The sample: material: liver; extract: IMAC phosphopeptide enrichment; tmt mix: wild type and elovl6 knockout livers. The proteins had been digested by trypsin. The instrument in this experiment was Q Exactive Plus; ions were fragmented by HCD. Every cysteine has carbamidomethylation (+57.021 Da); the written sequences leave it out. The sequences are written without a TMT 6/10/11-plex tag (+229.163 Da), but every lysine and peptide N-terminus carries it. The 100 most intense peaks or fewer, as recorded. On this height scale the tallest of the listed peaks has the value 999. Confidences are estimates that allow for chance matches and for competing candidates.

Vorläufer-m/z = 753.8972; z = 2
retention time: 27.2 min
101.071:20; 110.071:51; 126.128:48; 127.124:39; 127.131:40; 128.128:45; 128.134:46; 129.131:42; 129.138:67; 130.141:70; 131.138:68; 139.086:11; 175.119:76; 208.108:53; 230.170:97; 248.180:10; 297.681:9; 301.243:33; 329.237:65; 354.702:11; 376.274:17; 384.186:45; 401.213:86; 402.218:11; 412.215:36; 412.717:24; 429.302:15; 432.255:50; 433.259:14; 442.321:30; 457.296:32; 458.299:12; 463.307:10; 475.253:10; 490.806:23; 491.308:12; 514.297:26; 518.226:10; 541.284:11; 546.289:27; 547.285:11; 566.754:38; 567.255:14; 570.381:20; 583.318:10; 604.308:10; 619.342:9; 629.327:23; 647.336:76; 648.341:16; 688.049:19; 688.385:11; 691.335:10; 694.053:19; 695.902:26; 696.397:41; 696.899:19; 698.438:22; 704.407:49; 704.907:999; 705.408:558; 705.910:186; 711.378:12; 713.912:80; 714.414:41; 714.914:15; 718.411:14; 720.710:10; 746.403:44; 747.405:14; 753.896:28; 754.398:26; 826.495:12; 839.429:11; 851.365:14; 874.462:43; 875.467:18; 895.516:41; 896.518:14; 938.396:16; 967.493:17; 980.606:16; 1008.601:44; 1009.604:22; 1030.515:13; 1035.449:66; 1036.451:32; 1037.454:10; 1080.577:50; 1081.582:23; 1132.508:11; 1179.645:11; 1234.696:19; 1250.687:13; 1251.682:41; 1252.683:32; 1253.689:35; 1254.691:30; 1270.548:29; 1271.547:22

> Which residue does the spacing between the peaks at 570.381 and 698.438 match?
Measured gap 128.057 versus residue mass 128.059: a match to glutamine (Q).

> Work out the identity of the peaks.
175.119 is y1 +R; 401.213 is y3 +PE; 514.297 is y4 +I; 329.237 is b1 +V; 442.321 is b2 +I; 570.381 is b3 +Q; 698.438 is b4 +Q; 826.495 is b5 +Q; 384.186 is y3-NH3; 583.318 is y5-H3PO4; 711.378 is y6-H3PO4; 839.429 is y7-H3PO4; 967.493 is y8-H3PO4; 1080.577 is y9-H3PO4; 895.516 is b6-H3PO4; 1008.601 is b7-H3PO4; 1234.696 is b9-H3PO4; 301.243 is a1; 704.907 is precursor-H3PO4++; 753.896 is precursor++; 101.071 is imm. Q; 230.170 is whole tag; 126.128 is reporter ion; 127.124 is reporter ion; 127.131 is reporter ion; 128.128 is reporter ion; 128.134 is reporter ion; 129.131 is reporter ion; 129.138 is reporter ion; 130.141 is reporter ion; 131.138 is reporter ion; 402.218 is y3 iso1; 705.408 is precursor-H3PO4++ iso1; 705.910 is precursor-H3PO4++ iso2; 754.398 is precursor++ iso1; 896.518 is b6-H3PO4 iso1; 1009.604 is b7-H3PO4 iso1; 1081.582 is y9-H3PO4 iso1

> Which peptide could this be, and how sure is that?
  VIQQQS[+79.9663]IPER, near certain, 99%

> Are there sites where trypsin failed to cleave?
Missed cleavages: none.